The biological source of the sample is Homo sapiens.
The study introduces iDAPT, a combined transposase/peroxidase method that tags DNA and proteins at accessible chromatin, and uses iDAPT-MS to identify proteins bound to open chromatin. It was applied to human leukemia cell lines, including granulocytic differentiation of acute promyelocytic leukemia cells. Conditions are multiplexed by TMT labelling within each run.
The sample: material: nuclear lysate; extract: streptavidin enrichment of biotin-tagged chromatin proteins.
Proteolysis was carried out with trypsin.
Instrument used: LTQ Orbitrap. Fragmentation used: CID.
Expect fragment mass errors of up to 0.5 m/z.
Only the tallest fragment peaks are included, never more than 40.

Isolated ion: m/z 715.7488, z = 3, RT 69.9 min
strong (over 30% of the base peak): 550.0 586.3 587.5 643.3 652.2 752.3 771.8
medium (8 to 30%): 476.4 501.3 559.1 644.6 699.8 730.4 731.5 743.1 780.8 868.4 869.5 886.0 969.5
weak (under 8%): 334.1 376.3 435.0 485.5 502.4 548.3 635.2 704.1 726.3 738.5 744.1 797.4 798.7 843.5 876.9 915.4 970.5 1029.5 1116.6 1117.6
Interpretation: [TMT6plex]-ASLPQAATFGELSGPLK[TMT6plex]
Estimated probability: 99%
Modifications: a TMT 6/10/11-plex tag on the N-terminus and a TMT 6/10/11-plex tag on K17
Elemental formula: C92[13C]8H163N21[15N]2O28
Calculated monoisotopic mass: 2144.2247 Da
Precursor error: -0.1 ppm
Cleavages seen: 11 of 16
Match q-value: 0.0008
From protein: Genetic suppressor element 1 (GSE1, Q14687)
Observed mass: 2144.225 Da
Annotated peaks:
y1 376.3
b8-H2O++ 476.4
b8++ 485.5
b3 501.3
b3 13C 502.4
b9-H2O++ 550.0
b9++ 559.1
y3 586.3
y4 643.3
b11++ 652.2
b12-H2O++ or b12-NH3++ 699.8
b5 726.3
y5 730.4
y5 13C 731.5
b13-H2O++ 743.1
b13++ 752.3
b14++ 780.8
b6 797.4
y6 843.5
b7 868.4
b7 13C 869.5
b8 969.5
b8 13C 970.5
y8 1029.5
b9 1116.6
b9 13C 1117.6